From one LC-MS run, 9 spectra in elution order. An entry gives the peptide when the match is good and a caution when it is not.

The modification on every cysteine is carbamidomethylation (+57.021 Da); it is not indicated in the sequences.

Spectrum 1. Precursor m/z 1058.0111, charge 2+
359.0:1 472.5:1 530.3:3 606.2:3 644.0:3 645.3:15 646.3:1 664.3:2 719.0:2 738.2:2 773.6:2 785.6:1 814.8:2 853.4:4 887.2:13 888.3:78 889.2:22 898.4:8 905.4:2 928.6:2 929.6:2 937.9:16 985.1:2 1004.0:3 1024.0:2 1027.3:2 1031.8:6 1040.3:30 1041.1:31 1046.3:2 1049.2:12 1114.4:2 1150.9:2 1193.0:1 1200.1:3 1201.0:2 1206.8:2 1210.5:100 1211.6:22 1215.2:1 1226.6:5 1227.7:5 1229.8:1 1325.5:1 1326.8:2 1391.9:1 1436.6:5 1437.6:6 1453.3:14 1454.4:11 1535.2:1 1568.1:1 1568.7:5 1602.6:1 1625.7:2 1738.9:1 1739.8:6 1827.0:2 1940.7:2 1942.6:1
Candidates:
#1 QLPAHDQDPSKCHELSPR	99%
Cleavages seen: 7 of 17
Protein's organism: Homo sapiens
Peak identities: 1210.5: y10; 888.3: b8-NH3; 889.2: b8-NH3 13C; 1211.6: y10 13C; 937.9: y16(2+); 645.3: b6-NH3; 1453.3: y12; 887.2: b8-H2O; 1049.2: prec-H2O(2+); 1454.4: y12 13C; 898.4: y7; 1739.8: b15-NH3; 1436.6: y12-NH3; 1568.7: y13; 853.4: y14(2+); 606.2: y10(2+); 530.3: b5-NH3; 644.0: b6-H2O; 905.4: b8; 1940.7: b17; 985.1: y17-H2O(2+); 646.3: b6-NH3 13C

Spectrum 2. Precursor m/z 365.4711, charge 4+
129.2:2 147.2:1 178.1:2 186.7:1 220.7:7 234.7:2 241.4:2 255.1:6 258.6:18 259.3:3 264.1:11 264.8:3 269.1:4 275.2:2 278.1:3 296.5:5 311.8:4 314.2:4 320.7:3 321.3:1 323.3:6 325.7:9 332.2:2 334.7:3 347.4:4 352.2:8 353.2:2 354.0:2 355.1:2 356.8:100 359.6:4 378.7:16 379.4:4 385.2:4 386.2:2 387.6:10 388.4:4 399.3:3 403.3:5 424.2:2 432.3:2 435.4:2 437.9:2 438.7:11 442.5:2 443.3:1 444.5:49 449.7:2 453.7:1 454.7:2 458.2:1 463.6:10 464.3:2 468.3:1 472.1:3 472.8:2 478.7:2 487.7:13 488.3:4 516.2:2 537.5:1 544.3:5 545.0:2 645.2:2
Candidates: no peptide assigned

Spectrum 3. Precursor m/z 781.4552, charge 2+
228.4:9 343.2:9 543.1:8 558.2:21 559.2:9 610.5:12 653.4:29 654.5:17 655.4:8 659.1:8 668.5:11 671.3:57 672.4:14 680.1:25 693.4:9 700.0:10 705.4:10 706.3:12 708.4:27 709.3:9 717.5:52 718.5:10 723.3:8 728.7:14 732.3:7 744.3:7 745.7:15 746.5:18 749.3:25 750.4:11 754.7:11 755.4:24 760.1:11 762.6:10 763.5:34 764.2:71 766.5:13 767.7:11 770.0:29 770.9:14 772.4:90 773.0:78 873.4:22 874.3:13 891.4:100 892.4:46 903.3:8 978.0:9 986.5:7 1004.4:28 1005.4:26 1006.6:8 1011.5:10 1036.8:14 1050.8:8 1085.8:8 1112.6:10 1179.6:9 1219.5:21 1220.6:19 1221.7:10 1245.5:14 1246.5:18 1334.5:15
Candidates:
#1 VKDSKLPAYKDLGK	99%
Cleavages seen: 7 of 13
Protein's organism: Homo sapiens
Peak identities: 891.4: y8; 772.4: prec-H2O(2+); 671.3: b6; 892.4: y8 13C; 1004.4: y9; 708.4: b13(2+); 873.4: y8-H2O; 1219.5: y11; 558.2: b5; 1220.6: y11 13C; 672.4: b6 13C; 1245.5: b11; 610.5: y11(2+); 559.2: b5 13C; 723.3: y6; 732.3: y13(2+); 986.5: y9-H2O

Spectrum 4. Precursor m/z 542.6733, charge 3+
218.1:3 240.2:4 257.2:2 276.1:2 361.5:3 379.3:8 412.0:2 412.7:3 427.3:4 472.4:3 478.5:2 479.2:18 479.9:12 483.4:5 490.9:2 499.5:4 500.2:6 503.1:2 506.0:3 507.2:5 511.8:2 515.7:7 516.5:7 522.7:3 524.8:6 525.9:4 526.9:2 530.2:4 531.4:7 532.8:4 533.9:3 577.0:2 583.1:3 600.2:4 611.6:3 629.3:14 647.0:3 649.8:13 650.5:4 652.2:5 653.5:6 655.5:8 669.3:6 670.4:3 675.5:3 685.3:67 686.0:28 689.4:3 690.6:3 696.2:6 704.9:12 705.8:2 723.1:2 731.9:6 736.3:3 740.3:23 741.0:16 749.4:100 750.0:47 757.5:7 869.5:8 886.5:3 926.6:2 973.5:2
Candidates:
#1 KKAVIEAEKIAQVAK	99%
Cleavages seen: 8 of 14
Protein's organism: Homo sapiens
Peak identities: 749.4: y14(2+); 685.3: y13(2+); 479.2: y9(2+); 629.3: y6; 649.8: y12(2+); 704.9: b13(2+); 869.5: b8; 379.3: y7(2+); 757.5: y7; 669.3: b6; 218.1: y2; 886.5: y8; 670.4: b6 13C; 257.2: b2

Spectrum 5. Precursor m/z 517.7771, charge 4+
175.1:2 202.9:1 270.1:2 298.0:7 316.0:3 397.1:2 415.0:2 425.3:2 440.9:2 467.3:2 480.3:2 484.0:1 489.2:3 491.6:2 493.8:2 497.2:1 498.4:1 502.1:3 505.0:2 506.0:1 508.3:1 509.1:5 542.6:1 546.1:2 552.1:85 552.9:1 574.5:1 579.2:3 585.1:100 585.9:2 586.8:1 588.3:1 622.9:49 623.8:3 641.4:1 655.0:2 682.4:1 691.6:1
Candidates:
#1 DSLVSGAAHREEELSALRK	99%
Cleavages seen: 4 of 18
Protein's organism: Homo sapiens
Peak identities: 585.1: y16(3+); 552.1: y15(3+); 622.9: y17(3+); 298.0: b3-H2O; 316.0: b3; 502.1: b5

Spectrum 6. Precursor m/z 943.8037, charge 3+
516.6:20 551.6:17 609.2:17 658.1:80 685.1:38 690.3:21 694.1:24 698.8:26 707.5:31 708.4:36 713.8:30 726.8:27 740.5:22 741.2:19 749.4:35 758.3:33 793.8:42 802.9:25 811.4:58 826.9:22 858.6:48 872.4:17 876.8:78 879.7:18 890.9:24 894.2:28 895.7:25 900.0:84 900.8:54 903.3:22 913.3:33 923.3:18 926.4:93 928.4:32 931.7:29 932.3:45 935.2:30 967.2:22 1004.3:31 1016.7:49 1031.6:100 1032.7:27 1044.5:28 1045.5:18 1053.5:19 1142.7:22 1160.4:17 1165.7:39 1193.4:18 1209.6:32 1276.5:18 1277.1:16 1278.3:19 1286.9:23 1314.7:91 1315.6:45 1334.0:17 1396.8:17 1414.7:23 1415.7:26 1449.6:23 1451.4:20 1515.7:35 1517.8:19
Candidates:
#1 EKIEGCHICTSVTPGEPQVFLGKDK	90%
Cleavages seen: 7 of 24
Protein's organism: Homo sapiens
Peak identities: 1031.6: y9; 1314.7: y12; 900.0: b16(2+); 658.1: y12(2+); 932.3: y17(2+); 1165.7: y21(2+); 1515.7: b13; 758.3: b13(2+) or y14(2+); 707.5: y6; 1032.7: y9 13C; 1415.7: y13; 890.9: b16-H2O(2+); 1286.9: y23(2+); 1414.7: b12; 516.6: y9(2+)

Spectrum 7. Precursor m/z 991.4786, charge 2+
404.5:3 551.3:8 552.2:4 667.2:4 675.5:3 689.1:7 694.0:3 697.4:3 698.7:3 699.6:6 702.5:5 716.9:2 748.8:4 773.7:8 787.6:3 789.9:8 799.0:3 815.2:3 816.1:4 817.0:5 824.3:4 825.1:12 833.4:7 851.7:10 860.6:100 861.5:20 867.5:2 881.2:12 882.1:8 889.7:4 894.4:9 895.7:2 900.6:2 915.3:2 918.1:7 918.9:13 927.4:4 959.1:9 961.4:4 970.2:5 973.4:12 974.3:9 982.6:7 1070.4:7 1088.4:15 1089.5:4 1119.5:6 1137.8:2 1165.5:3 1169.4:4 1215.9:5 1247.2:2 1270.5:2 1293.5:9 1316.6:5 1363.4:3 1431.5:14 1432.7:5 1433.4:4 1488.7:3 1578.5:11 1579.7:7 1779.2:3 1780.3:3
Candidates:
#1 FDSSHDRNEPFVFSLGK	99%
Cleavages seen: 6 of 16
Protein's organism: Homo sapiens
Peak identities: 860.6: y15(2+); 1088.4: b9; 1431.5: b12; 1578.5: b13; 851.7: y15-H2O(2+) or y15-NH3(2+); 1293.5: y11; 894.4: y8; 959.1: b8; 551.3: y5; 689.1: b6; 1070.4: b9-H2O; 1119.5: y10-H2O; 1432.7: b12 13C; 1089.5: b9 13C; 552.2: y5 13C

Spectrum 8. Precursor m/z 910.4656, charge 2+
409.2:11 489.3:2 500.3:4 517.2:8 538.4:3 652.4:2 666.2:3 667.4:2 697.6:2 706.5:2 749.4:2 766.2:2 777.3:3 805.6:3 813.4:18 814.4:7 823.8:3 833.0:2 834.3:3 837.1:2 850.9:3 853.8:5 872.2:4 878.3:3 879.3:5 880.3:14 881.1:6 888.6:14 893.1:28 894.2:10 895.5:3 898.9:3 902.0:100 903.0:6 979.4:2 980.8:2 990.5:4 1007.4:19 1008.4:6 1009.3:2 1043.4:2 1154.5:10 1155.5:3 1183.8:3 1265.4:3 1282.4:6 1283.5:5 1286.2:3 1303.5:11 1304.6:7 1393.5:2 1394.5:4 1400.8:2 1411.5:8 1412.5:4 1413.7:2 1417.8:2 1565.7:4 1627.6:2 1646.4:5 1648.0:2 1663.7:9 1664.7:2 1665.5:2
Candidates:
#1 RVFNPYTEFKEFSR	99%
Cleavages seen: 9 of 13
Protein's organism: Homo sapiens
Peak identities: 1007.4: b8; 813.4: y6; 409.2: y3; 1303.5: y10; 1154.5: b9; 1663.7: y13; 517.2: b4; 1411.5: b11; 814.4: y6 13C; 1304.6: y10 13C; 1008.4: b8 13C; 1282.4: b10; 1283.5: b10 13C; 500.3: b4-NH3; 990.5: b8-NH3; 1394.5: b11-NH3; 1412.5: b11 13C; 777.3: b6; 666.2: y5; 1155.5: b9 13C; 878.3: b7; 1265.4: b10-NH3; 1417.8: y11; 979.4: a8; 749.4: a6; 652.4: y10(2+); 1627.6: b13-H2O; 1664.7: y13 13C; 1043.4: y8; 489.3: a4; 1393.5: b11-H2O

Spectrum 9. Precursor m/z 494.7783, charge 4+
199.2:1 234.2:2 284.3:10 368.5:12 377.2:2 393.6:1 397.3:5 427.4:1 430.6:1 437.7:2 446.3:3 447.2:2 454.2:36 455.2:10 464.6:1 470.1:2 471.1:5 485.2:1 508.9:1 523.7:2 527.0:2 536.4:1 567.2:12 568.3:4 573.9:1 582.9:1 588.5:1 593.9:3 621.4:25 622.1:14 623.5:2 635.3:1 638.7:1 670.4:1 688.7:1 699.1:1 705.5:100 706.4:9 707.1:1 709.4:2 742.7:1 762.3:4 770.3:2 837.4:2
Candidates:
#1 KIFTFAEKYLPALGYSK	99%
Cleavages seen: 4 of 16
Protein's organism: Homo sapiens
Peak identities: 705.5: b12(2+); 454.2: y4; 621.4: b10(2+) or y6-NH3; 368.5: y7(2+); 567.2: y5; 284.3: y5(2+); 455.2: y4 13C; 397.3: y3; 762.3: b13(2+); 568.3: y5 13C

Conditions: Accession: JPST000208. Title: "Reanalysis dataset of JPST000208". This sample is of Homo sapiens origin. Conditions of this sample: material: cultured cells; health: colorectal cancer; mixed cell lines: SW480 (non-metastatic) and SW620 (metastatic). Digestion was done with trypsin. These spectra were measured on LTQ Orbitrap Velos. Expect fragment mass errors of up to 0.5 m/z.